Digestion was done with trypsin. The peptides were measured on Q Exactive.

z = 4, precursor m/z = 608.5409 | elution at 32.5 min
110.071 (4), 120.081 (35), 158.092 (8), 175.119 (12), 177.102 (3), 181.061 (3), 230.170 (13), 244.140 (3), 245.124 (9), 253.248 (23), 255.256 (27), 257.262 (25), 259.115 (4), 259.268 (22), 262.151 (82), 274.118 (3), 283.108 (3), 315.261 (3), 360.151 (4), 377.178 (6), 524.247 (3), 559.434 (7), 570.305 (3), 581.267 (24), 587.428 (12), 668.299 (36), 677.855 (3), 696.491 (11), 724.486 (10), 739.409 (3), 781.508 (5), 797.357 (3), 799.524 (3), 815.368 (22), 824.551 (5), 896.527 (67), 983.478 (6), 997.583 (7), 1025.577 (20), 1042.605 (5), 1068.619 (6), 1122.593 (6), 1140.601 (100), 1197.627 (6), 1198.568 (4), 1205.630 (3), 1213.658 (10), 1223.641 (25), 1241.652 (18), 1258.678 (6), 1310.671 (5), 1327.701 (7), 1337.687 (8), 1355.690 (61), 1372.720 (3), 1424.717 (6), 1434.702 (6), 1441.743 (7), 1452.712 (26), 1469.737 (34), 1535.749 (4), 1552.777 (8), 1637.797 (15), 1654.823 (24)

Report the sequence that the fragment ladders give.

Precursor m/z 608.5409 at 4+ works out to 2430.134 Da neutral mass.

y series (read from the C-terminus; start 19.018, water plus a proton):
y1 175.119: +156.101 = R
y2 262.151: +87.032 = S
y3 377.178: +115.027 = D
y4 524.247: +147.069 = F
y5 581.267: +57.020 = G
y6 668.299: +87.032 = S
y7 815.368: +147.069 = F
Whole peptide (MH+) minus the last y ion: 1615.77 = unidentified residues

Series: b; read from: N-terminus; start: a proton (1.007):
b1 587.428: +586.421 = K(+229.16) with the terminal +229.16
b2 724.486: +137.058 = H
b3 781.508: +57.022 = G
b4 896.527: +115.019 = D
b5 1025.577: +129.050 = E
b6 1140.601: +115.024 = D
b7 1241.652: +101.051 = T
b8 1355.690: +114.038 = N
b9 1469.737: +114.047 = N

From b 1469.737, y 815.368 and the neutral mass: 147.04 = M(+15.99)

The sequence assigned to this spectrum is (tmt)-K(tmt)HGDEDTNNM(ox)FSGFDSR, and its computed mass is 2430.128 Da.

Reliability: confident
Ions assigned:
110.071	imm H
120.081	imm F
158.092	y1-NH3
175.119	y1
230.170	tag ion
244.140	y2-H2O
245.124	y2-NH3
262.151	y2
360.151	y3-NH3
377.178	y3
524.247	y4
559.434	a1
581.267	y5
587.428	b1
668.299	y6
696.491	a2
724.486	b2
781.508	b3
797.357	y7-H2O
815.368	y7
896.527	b4
997.583	a5
1025.577	b5
1122.593	b6-H2O
1140.601	b6
1213.658	a7
1223.641	b7-H2O
1241.652	b7
1327.701	a8
1337.687	b8-H2O
1355.690	b8
1441.743	a9
1452.712	b9-NH3
1469.737	b9
1552.777	b10-CH4SO